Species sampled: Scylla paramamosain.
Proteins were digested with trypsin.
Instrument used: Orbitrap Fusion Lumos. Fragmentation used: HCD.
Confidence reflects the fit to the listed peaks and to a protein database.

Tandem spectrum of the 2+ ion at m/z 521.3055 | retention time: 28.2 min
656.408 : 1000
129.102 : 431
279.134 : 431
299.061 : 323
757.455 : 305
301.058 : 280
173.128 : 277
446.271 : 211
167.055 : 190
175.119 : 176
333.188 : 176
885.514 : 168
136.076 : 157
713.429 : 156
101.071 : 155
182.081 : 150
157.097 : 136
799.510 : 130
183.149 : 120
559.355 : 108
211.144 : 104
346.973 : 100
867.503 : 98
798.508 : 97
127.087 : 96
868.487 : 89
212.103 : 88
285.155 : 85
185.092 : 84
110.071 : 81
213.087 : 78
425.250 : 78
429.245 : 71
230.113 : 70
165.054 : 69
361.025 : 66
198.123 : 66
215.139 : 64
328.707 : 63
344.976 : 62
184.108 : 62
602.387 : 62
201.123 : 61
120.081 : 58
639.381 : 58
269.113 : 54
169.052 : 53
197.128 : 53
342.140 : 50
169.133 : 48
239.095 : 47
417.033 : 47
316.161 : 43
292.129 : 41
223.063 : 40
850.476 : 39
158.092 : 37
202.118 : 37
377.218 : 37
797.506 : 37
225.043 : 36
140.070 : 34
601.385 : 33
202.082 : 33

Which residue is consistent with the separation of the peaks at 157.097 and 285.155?
The spacing of 128.058 matches glutamine (Q), whose residue mass is 128.059.

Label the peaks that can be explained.
175.119 → y1
333.188 → y3
446.271 → y4
559.355 → y5
656.408 → y6
328.707 → y6^2
757.455 → y7
885.514 → y8
157.097 → b2
285.155 → b3
158.092 → y1-NH3
316.161 → y3-NH3
429.245 → y4-NH3
639.381 → y6-NH3
868.487 → y8-NH3
129.102 → a2
183.149 → PI-CO internal
202.118 → QT-CO internal
211.144 → PI internal
212.103 → QT-H2O internal
230.113 → QT internal
101.071 → imm. Q

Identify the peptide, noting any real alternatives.
GVQTPIIGTR
Confidence: 99%